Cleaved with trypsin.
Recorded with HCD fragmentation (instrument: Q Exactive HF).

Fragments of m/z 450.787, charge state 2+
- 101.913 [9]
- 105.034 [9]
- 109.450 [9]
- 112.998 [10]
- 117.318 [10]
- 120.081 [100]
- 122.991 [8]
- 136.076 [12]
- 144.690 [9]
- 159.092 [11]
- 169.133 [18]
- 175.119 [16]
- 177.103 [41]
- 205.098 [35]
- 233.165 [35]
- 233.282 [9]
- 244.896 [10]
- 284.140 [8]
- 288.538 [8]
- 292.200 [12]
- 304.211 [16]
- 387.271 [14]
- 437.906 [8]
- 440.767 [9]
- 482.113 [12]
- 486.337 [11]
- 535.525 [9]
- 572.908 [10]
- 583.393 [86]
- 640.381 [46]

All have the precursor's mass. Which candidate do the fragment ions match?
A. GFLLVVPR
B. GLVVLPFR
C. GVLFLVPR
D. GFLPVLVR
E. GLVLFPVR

It is D, GFLPVLVR. Matched b and y ions: 4 for A, 1 for B, 1 for C, 6 for D and 1 for E.

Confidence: 99%
Peak identities: y1 = 175.12, y3 = 387.27, y4 = 486.34, y5 = 583.39, y5(2+) = 292.20, b2 = 205.10, a2 = 177.10, Imm-F = 120.08